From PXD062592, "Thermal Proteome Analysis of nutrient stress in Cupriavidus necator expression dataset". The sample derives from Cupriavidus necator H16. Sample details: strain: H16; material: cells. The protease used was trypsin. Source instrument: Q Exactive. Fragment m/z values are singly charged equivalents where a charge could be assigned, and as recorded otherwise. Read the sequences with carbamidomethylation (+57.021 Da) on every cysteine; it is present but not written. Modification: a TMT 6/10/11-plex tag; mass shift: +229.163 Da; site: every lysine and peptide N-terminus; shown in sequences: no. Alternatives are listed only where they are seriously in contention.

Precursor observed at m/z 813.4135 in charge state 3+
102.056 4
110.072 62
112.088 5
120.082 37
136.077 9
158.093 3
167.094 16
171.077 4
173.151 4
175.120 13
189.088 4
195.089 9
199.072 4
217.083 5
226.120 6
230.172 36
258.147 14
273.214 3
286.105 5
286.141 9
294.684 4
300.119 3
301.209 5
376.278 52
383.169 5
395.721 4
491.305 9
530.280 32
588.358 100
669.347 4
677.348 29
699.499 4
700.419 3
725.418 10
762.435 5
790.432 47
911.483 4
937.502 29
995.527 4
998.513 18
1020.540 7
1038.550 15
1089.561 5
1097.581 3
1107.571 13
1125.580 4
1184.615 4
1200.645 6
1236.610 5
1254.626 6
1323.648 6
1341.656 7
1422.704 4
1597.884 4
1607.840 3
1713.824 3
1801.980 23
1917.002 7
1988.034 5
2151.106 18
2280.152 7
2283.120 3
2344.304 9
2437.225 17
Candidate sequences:
1. ANDFLFTSESVSEGHPDK: near certain
Precursor error: +0.8 ppm
Explained intensity: 75%
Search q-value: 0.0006
From protein: S-adenosylmethionine synthase (metK, Q0KF39)
Measured neutral mass: 2437.219 Da
Explained peaks: {"immonium E": 102.056, "immonium H": 110.072, "immonium F": 120.082, "internal-GH-CO": 167.094, "internal-TS-H2O": 171.077, "internal-TS": 189.088, "internal-GH": 195.089, "internal-SE-H2O": 199.072, "internal-SE": 217.083, "whole tag": 230.172, "a1": 273.214, "y3++": 294.684, "b1": 301.209, "y1": 376.278, "y2": 491.305, "b3": 530.280, "y3": 588.358, "b4": 677.348, "y4": 725.418, "a5": 762.435, "b5": 790.432, "y6": 911.483, "b6": 937.502, "y7": 998.513, "b7-H2O": 1020.540, "b7": 1038.550, "y8": 1097.581, "b8-H2O": 1107.571, "b8": 1125.580, "y9": 1184.615, "b9-H2O": 1236.610, "b9": 1254.626, "b10-H2O": 1323.648, "b10": 1341.656, "b11-H2O": 1422.704, "b14": 1713.824}